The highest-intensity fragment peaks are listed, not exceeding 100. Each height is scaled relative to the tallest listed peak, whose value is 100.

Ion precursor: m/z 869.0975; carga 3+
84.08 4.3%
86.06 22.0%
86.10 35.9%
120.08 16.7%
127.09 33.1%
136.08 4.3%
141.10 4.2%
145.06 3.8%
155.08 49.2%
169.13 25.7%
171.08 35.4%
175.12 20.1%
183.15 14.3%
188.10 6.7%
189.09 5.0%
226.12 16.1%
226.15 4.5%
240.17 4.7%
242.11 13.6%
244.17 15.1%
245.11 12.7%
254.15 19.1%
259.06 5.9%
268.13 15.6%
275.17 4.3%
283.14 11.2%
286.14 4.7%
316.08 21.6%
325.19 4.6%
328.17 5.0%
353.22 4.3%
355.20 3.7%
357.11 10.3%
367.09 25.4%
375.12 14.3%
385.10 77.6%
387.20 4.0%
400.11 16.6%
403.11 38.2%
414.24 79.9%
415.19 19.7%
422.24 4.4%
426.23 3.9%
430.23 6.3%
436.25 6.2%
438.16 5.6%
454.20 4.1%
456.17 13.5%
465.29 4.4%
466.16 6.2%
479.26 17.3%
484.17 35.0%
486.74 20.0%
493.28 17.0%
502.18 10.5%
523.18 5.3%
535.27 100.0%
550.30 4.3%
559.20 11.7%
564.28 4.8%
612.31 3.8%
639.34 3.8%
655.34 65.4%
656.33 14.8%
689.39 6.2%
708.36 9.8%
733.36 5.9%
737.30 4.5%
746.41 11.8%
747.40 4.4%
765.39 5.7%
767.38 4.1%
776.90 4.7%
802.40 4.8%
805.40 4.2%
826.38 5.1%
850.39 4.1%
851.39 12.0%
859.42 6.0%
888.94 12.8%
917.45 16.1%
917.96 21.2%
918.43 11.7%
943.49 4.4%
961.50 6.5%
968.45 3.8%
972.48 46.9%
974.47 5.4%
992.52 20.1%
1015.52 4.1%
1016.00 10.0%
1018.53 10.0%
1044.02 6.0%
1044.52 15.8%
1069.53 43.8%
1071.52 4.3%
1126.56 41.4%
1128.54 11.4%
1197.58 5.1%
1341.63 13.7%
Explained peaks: -
Proposed sequence: no reliable match

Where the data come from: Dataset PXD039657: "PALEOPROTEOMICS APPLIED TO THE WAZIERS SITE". The sample: material: ancient bone (Pleistocene); extract: eFASP tryptic digest. Proteolytic enzyme: trypsin. MS used: Q Exactive Plus.